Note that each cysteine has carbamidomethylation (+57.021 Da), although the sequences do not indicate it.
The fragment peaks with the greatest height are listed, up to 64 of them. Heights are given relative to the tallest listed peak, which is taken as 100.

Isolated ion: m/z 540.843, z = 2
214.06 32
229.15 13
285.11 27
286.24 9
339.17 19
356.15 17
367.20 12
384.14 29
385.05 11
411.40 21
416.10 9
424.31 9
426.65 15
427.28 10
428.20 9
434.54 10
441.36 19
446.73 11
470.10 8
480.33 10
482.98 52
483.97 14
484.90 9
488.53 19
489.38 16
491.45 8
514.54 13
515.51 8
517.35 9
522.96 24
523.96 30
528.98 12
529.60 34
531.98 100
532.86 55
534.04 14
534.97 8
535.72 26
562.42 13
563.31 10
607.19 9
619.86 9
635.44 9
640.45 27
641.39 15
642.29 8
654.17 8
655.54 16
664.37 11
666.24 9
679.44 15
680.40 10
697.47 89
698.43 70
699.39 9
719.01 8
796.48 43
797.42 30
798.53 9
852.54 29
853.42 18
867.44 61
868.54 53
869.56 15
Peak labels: b2 = 214.06, b3 = 285.11, a4 = 356.15, b4-NH3 = 367.20, b4 = 384.14, b4 13C = 385.05, y10(2+) = 491.45, parent-H2O(2+) = 531.98, y6 = 640.45, y6 13C = 641.39, y7 = 697.47, y8 = 796.48, y9 = 867.44
Interpretation: VNAVGPILVAK - confident
Mods: none
Theoretical neutral mass: 1079.6703 Da
Bonds covered: 5 of 10
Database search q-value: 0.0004
From protein: Uncharacterized protein (KP509_05G065800, A0A8T2UU74)
Location: 154-164
Precursor neutral mass: 1079.671 Da
Order not shown by the fragments: P6-K11

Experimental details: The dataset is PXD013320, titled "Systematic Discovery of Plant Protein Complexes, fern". Organism: Ceratopteris richardii. Sample details: run type: fraction series; material: frond extract; extract: native extract, size exclusion chromatography. enzyme=trypsin. Measurements were performed with Orbitrap Fusion as the instrument. Expect fragment mass errors of up to 0.5 m/z.